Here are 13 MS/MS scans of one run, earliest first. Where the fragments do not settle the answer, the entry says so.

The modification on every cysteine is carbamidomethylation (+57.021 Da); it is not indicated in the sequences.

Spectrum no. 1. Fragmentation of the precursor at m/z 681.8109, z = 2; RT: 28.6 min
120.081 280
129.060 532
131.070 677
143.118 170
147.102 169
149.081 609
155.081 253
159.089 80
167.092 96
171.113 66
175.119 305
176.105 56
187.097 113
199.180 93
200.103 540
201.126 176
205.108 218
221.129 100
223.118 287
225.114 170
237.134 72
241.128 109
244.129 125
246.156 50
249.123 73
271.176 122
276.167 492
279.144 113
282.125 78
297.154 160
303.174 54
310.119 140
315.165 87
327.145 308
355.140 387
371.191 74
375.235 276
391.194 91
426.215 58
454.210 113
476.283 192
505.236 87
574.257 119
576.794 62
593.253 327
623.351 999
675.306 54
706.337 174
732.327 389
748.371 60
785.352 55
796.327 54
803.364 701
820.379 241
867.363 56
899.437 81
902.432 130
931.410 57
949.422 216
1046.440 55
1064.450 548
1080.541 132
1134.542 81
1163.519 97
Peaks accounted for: y1 (175.119) | b3 (200.103) | y2 (276.167) | int NLS-H2O (297.154) | int NLS (315.165) | y3 (391.194) | y5 (593.253) | y6 (706.337) | y7 (820.379) | y8-H2O (931.410) | y8 (949.422) | y9-H2O (1046.440) | y9 (1064.450) | y10 (1163.519)
Assignment: GAAVDENLSDDTR - 99%
Bond coverage: 9 of 12
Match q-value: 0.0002
Protein match: Small ribosomal subunit protein uS5c (LOC112290440, A0A2K1L6W8)
Location: 108-120
Order not shown by the fragments: G1-A3, S9-D10

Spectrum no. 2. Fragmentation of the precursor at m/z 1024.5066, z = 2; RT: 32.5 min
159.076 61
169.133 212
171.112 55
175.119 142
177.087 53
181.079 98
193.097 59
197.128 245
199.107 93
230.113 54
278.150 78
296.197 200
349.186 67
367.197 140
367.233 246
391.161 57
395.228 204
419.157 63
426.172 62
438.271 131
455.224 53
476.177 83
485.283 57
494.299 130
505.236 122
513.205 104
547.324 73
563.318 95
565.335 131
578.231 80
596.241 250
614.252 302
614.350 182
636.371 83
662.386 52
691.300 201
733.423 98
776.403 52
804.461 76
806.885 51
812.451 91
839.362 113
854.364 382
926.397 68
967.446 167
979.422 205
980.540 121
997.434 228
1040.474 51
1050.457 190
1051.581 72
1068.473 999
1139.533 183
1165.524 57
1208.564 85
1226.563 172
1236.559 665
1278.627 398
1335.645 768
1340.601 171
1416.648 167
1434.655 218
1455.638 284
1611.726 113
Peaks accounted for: y2-H2O (159.076) | int PV-CO (169.133) | int VA (171.112) | y2 (177.087) | int PV (197.128) | int TP (199.107) | y3-H2O (230.113) | int PVV (296.197) | int PAPT (367.197) | int PVVA (367.233) | int PTPV (395.228) | b4 (426.172) | int PVVAA (438.271) | int PQSAA (455.224) | int PTPVV (494.299) | b5 (513.205) | int PAPTPV (563.318) | int PTPVVA (565.335) | b6-H2O (596.241) | b6 (614.252) | y7 (614.350) | b17-H2O++ (806.885) | y9 (812.451) | b8 (839.362) | b9 (926.397) | b10-H2O (979.422) | y11 (980.540) | b10 (997.434) | a11 (1040.474) | b11-H2O (1050.457) | y12 (1051.581) | b11 (1068.473) | b12 (1165.524) | a13 (1208.564) | b13 (1236.559) | b15-H2O (1416.648) | b15 (1434.655)
Assignment: NSSHSTPQSAAPAPTPVVAASA - 99%
Bond coverage: 11 of 21
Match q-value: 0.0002
Protein match: Uncharacterized protein (LOC112275815, A9SVQ5)
Location: 344-365
Order not shown by the fragments: N1-H4, P7-Q8, P14-T15, P16-A20, S21-A22

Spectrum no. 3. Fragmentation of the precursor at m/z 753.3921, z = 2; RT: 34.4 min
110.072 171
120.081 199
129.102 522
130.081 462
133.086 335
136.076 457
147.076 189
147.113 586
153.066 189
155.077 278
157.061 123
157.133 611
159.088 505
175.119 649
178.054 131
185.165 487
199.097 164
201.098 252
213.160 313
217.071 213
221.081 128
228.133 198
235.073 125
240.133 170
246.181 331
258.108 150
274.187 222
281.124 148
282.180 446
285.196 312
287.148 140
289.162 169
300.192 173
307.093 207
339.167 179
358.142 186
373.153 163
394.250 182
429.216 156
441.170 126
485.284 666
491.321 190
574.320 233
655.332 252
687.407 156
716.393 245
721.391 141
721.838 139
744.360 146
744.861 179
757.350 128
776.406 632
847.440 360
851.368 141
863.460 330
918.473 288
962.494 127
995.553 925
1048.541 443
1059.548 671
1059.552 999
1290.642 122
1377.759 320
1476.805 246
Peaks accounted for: y1-H2O (129.102) | y1 (147.113) | a2 (185.165) | b2 (213.160) | y2 (246.181) | b3-H2O (282.180) | b3 (300.192) | int PM[Oxidation]Q (373.153) | b4-H2O (429.216) | y5 (574.320) | y6 (687.407) | precursor-CH4SO++ (721.391) | y8 (962.494) | y9-CH4SO (995.553) | y9 (1059.552)
Assignment: VLSM[Oxidation]PM[Oxidation]QINDVVK - 99%
Bond coverage: 8 of 12
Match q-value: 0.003
Protein match: Prolyl endopeptidase (LOC112289886, A0A2K1JRJ6)
Location: 362-374
Order not shown by the fragments: V1-L2, M6-Q7, N9-V11
Probably co-isolated: QSGGQGQFAEIEVR, 2+, precursor 753.37. Ions: y1 (175.119) | y2 (274.187) | y6 (716.393) | y7 (863.460) | y9 (1048.541) | y12 (1290.642)

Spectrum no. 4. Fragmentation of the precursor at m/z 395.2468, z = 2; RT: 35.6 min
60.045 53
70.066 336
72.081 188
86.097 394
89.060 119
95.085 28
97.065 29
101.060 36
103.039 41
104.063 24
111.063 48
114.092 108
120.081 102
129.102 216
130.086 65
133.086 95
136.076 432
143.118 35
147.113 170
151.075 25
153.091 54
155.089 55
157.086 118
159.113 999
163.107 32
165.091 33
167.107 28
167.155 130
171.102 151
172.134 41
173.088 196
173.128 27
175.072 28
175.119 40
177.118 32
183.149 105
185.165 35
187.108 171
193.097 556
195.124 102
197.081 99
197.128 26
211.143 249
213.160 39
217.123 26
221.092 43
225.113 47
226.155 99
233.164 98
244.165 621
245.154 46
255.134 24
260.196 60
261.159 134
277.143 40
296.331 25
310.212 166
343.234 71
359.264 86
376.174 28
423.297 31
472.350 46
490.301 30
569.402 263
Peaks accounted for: a1 (60.045) | imm. P (70.066) | imm. V (72.081) | imm. L/I (86.097) | imm. F (120.081) | y1-H2O (129.102) | y1-NH3 (130.086) | y1 (147.113) | a2 (159.113) | int VL-CO (185.165) | b2 (187.108) | int VP (197.128) | int VL (213.160) | y2-H2O (226.155) | int LF-CO (233.164) | y2 (244.165) | int LF (261.159) | y3 (343.234) | y4 (490.301)
Assignment: SVLFVPK - 45%; else SVIFVPK - 45%
I/L variants: identical fragment masses.

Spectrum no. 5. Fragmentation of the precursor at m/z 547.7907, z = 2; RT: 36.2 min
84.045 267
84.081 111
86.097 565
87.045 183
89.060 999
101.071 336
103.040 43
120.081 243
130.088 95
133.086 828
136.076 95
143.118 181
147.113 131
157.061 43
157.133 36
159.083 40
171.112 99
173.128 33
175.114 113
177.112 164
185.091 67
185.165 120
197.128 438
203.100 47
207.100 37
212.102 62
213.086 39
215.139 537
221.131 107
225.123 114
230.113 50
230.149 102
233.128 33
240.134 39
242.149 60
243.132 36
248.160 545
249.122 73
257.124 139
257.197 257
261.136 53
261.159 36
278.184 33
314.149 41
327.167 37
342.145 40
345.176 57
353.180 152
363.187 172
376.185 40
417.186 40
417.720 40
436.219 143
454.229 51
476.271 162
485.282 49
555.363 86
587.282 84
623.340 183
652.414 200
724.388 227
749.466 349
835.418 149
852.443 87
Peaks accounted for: imm. E-H2O (84.045) | imm. K-NH3 (84.081) | imm. L/I (86.097) | imm. Q (101.071) | imm. F (120.081) | y1-NH3 (130.088) | y1 (147.113) | a2 (215.139) | b2-H2O (225.123) | y2-H2O (230.149) | b2 (243.132) | y2 (248.160) | y3-H2O (345.176) | b3-H2O (353.180) | y3 (363.187) | int FLD (376.185) | y7-H2O++ (417.720) | b4-H2O (454.229) | y4 (476.271) | y5 (623.340) | y6 (724.388) | y7-NH3 (835.418) | y7 (852.443)
Assignment: EIQTFLDTK - 99%
Bond coverage: 7 of 8
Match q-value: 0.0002
Protein match: Rhodanese domain-containing protein (LOC112273511, A0A2K1IV25)
Location: 334-342
Order not shown by the fragments: E1-I2

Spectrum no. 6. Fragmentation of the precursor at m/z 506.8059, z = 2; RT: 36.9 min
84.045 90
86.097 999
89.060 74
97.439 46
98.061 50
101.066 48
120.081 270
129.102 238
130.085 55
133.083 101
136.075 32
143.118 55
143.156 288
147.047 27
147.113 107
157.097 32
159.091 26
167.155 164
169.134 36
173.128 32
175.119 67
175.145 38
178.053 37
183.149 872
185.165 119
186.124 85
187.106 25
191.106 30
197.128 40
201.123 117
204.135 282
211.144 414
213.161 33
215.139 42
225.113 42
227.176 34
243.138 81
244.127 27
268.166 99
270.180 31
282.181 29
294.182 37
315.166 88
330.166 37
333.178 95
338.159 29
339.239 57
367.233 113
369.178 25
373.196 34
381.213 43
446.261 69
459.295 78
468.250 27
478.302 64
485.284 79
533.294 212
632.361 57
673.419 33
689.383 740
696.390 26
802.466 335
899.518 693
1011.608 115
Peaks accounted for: imm. E-H2O (84.045) | imm. L/I (86.097) | y1-H2O (129.102) | y1-NH3 (130.085) | y1 (147.113) | int GV (157.097) | int SL-CO (173.128) | a2 (183.149) | y2-H2O (186.124) | y2-NH3 (187.106) | int SL (201.123) | y2 (204.135) | b2 (211.144) | int GVS (244.127) | int PLG (268.166) | int LGV (270.180) | y3-H2O (315.166) | int SLE (330.166) | y3 (333.178) | int PLGV (367.233) | y4 (446.261) | y5 (533.294) | y6 (632.361) | y7 (689.383) | y8 (802.466) | y9 (899.518)
Assignment: IPLGVSLEGK - 99%
Bond coverage: 9 of 9
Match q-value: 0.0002
Protein match: glutamine synthetase (LOC112272978, A0A2K1IW72)
Location: 389-398
Order not shown by the fragments: none

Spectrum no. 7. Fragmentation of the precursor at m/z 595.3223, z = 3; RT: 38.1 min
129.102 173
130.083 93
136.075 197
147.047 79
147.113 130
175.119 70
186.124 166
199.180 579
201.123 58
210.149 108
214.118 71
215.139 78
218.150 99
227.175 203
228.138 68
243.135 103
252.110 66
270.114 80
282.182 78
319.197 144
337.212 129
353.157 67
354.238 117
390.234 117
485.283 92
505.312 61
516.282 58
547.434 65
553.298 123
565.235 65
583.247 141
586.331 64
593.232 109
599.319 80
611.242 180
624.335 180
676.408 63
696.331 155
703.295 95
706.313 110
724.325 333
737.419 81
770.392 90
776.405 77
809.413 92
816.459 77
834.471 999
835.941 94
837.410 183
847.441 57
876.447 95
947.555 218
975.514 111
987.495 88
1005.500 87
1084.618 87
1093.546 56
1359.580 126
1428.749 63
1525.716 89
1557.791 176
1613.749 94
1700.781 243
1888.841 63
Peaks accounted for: y1-H2O (129.102) | imm. Y (136.075) | y1 (147.113) | a2 (199.180) | y2-NH3 (201.123) | int LE-CO (215.139) | y2 (218.150) | b2 (227.175) | int LE (243.135) | int NH (252.110) | int PLA (282.182) | y3 (319.197) | int TNH (353.157) | y4 (390.234) | int PLAYA (516.282) | y5 (553.298) | y6 (624.335) | y7 (737.419) | y14-H2O++ (770.392) | a7 (809.413) | y8-H2O (816.459) | y8 (834.471) | y15++ (835.941) | b7 (837.410) | y9 (947.555) | y10 (1084.618) | y13 (1428.749) | y14 (1557.791)
Assignment: ILEETNHLPLAYATAK - 99%
Bond coverage: 13 of 15
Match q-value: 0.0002
Protein match: Coatomer subunit alpha (LOC112279039, A0A2K1L2U3)
Location: 751-766
Order not shown by the fragments: E4-N6

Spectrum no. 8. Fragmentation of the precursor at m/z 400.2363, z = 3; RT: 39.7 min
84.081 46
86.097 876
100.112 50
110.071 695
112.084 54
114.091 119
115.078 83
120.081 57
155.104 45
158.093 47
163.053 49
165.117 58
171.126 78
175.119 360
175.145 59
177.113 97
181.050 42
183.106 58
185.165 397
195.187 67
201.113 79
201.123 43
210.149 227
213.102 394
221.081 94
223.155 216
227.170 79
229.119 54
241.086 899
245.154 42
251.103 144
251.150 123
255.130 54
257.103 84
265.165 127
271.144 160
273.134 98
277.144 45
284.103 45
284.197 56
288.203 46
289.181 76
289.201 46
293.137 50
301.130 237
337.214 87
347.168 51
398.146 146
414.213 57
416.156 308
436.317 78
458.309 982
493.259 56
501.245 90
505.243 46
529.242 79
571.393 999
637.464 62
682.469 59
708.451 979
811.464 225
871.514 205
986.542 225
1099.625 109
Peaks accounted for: imm. L/I (86.097) | imm. H (110.071) | y1-NH3 (158.093) | y1 (175.119) | a2 (185.165) | int ID-CO (201.123) | int HI-CO (223.155) | int ID (229.119) | int HI (251.150) | int YH-CO (273.134) | int IGL (284.197) | y2 (288.203) | int YH (301.130) | int YHI (414.213) | int DYH (416.156) | y4 (458.309) | int IDYH (529.242) | y5 (571.393) | y6 (708.451) | y7 (871.514) | y8 (986.542) | y9 (1099.625)
Assignment: VIDYHIGLLR - 99%
Bond coverage: 8 of 9
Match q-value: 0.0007
Protein match: ATP synthase subunit b, chloroplastic (atpF, Q6YXK2)
Location: 168-177
Order not shown by the fragments: G7-L8

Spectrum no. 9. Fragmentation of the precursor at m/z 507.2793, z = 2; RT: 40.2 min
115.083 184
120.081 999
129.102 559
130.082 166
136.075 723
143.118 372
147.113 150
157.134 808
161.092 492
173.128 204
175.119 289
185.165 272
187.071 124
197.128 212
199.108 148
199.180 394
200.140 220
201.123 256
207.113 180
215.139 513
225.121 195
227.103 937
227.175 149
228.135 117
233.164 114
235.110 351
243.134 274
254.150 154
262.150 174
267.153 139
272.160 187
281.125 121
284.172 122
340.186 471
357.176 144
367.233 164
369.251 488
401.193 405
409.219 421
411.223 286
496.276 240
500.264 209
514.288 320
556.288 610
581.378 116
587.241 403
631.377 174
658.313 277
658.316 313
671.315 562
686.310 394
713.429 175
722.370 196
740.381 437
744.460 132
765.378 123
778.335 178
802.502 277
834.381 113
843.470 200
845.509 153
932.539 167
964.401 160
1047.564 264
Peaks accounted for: a2 (157.134) | y2 (161.092) | b3-H2O (254.150) | b3 (272.160) | b4-H2O (367.233) | b5-H2O (496.276) | y5 (500.264) | b5 (514.288) | b7-H2O (722.370) | b7 (740.381)
Assignment: ALSLEPEIAA - 90%
Bond coverage: 4 of 9
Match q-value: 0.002
Protein match: Small ribosomal subunit protein uS17c (LOC112288797, A0A2K1JUQ4)
Location: 134-143
Order not shown by the fragments: A1-S3, L4-E5, P6-E7
Probably co-isolated: ADERDVYDFFSR, 3+, precursor 507.23. Ions: y1 (175.119) | b2 (187.071) | y2 (262.150) | y3 (409.219) | y4 (556.288) | b5 (587.241) | y5 (671.315) | b6 (686.310) | y6 (834.381) | b8 (964.401)

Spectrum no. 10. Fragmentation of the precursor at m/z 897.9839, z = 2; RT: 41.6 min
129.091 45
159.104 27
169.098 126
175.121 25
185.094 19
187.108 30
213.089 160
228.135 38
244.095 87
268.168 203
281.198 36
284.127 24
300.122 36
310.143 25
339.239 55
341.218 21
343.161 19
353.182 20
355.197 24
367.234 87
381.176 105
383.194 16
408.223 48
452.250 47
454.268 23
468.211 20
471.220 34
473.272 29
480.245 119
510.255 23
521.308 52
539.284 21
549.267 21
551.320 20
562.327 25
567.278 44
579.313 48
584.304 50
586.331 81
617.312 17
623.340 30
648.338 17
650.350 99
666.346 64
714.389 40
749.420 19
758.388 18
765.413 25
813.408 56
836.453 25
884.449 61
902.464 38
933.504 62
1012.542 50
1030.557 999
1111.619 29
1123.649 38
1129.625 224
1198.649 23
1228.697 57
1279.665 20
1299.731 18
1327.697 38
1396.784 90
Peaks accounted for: b2-H2O (169.098) | b2 (187.108) | int PD (213.089) | int PAV (268.168) | int PAVV (367.234) | b4-H2O (381.176) | int DPAV (383.194) | int VPPN (408.223) | int PDPAV (480.245) | y4 (510.255) | int PPNVL (521.308) | a6 (539.284) | b6-H2O (549.267) | b6 (567.278) | int PDPAVV (579.313) | y5 (623.340) | b7-H2O (648.338) | int PPNVLE (650.350) | b7 (666.346) | b8 (765.413) | y7 (836.453) | y8 (933.504) | y9-H2O (1012.542) | y9 (1030.557) | y10-H2O (1111.619) | y10 (1129.625) | y11 (1228.697) | y12 (1299.731) | y13 (1396.784)
Assignment: VSPDPAVVPPNVLEYAK - 99%
Bond coverage: 10 of 16
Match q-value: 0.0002
Protein match: Chlorophyll a-b binding protein, chloroplastic (LOC112292747, A9SNV6)
Location: 41-57
Order not shown by the fragments: V1-S2, P3-D4, N11-V12, E14-K17

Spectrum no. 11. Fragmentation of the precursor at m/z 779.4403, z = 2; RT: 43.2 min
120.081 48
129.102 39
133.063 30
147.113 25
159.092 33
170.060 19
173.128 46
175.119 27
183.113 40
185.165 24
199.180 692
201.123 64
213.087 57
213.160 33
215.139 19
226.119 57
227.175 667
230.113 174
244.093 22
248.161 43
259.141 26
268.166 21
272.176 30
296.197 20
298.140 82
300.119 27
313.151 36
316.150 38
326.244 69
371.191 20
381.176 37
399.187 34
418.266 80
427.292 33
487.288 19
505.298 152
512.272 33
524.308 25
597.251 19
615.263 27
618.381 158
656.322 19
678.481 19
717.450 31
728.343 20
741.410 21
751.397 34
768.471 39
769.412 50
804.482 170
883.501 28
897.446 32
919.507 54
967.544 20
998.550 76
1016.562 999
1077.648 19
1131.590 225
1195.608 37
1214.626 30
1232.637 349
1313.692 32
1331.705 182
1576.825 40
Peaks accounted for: y1-H2O (129.102) | y1 (147.113) | int VT-CO (173.128) | int VT-H2O (183.113) | int IV-CO (185.165) | a2 (199.180) | int VT (201.123) | int DP (213.087) | int IV (213.160) | int LT (215.139) | b2 (227.175) | y2 (248.161) | int VTD-H2O (298.140) | int PDS (300.119) | int VTD (316.150) | b3 (326.244) | int PDSV (399.187) | y4 (418.266) | b4 (427.292) | y5-H2O (487.288) | y5 (505.298) | int PDSVL (512.272) | b5-H2O (524.308) | y6 (618.381) | y7 (717.450) | y8 (804.482) | y9 (919.507) | y10-H2O (998.550) | y10 (1016.562) | y11 (1131.590) | y12-H2O (1214.626) | y12 (1232.637) | y13-H2O (1313.692) | y13 (1331.705)
Assignment: LIVTDPDSVLSGLTK - 99%
Bond coverage: 12 of 14
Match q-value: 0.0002
Protein match: S1 motif domain-containing protein (LOC112280420, A0A2K1KWW6)
Location: 147-161
Order not shown by the fragments: G12-L13

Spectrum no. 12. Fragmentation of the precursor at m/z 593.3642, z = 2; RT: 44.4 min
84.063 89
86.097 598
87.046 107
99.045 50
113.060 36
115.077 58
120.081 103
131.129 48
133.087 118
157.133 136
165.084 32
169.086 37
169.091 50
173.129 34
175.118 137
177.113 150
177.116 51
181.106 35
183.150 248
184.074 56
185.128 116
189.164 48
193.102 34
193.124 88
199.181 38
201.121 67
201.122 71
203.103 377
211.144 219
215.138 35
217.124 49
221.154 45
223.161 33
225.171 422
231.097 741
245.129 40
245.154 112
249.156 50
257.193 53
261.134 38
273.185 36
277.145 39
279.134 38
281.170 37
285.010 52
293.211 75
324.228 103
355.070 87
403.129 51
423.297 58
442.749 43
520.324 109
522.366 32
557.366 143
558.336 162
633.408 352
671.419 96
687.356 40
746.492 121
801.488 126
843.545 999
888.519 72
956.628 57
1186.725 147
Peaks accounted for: imm. L/I (86.097) | imm. F (120.081) | a2 (157.133) | b2 (185.128) | y5 (557.366) | y7 (801.488) | y8 (888.519)
Assignment: ALISPFPLLSK - 60%

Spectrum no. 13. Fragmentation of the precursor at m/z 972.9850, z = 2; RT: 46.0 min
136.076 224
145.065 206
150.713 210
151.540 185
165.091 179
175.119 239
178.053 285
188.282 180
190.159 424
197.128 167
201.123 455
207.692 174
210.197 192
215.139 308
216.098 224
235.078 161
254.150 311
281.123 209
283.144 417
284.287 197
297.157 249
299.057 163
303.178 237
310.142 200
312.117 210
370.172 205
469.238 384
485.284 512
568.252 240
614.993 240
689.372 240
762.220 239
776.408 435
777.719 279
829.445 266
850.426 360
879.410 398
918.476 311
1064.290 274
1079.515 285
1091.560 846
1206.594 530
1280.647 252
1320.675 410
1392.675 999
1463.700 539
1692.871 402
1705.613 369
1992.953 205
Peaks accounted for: y1 (175.119) | a2 (201.123) | int GPV (254.150) | y2 (303.178) | y14-NH3++ (850.426) | y6 (879.410) | y8 (1091.560) | y9 (1206.594) | y10 (1392.675) | y11 (1463.700)
Assignment: VEGPVAWDVLWNFEQR - 90%
Bond coverage: 7 of 15
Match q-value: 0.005
Protein match: Phospholipase D (LOC112287898, A9S9E2)
Location: 411-426
Order not shown by the fragments: V1-V5, V9-L10, W11-E14

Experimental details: Protonema extracts; anti-GFP (GFP-Trap) immunoprecipitation of Citrine-tagged AARE; SDS-PAGE band excision or on-bead trypsin digestion, C18 StageTips; nanoLC-MS/MS on Orbitrap Q Exactive Plus; Mascot and MaxQuant label-free quantification. Sample conditions: organism: Physcomitrella patens. The peptides come from proteins digested with trypsin.